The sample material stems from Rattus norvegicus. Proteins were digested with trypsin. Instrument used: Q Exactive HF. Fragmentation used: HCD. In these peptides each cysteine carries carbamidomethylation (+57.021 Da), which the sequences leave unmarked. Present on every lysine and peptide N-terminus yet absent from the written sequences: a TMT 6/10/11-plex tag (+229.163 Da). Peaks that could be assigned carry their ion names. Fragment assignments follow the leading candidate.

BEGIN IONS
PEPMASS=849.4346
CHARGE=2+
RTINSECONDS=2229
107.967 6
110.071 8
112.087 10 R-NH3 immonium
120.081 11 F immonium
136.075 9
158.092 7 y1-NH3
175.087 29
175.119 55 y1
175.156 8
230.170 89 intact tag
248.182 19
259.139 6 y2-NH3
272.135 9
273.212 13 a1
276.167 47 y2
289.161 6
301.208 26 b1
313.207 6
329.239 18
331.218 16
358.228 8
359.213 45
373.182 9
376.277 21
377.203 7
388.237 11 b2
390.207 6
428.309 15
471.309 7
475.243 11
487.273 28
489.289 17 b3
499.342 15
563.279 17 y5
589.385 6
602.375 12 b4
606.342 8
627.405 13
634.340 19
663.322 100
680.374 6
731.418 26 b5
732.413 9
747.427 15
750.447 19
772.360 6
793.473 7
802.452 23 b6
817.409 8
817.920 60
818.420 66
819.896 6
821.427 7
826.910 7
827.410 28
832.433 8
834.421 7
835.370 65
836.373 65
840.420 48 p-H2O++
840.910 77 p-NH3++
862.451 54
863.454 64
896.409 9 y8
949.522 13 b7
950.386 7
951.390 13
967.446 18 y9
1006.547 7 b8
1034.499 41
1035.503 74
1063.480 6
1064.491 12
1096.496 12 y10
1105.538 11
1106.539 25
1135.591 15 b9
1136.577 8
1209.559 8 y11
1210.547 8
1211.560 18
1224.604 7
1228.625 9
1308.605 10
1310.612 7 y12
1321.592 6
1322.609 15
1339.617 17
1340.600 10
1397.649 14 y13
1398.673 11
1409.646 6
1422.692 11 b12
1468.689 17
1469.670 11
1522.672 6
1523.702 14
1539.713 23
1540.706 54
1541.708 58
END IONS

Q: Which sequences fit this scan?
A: ASTLEAFGESAETR
ID confidence: confident, 99%

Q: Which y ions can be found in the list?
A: y1, y2, y5, y8, y9, y10, y11, y12 and y13.

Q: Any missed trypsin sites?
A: None present.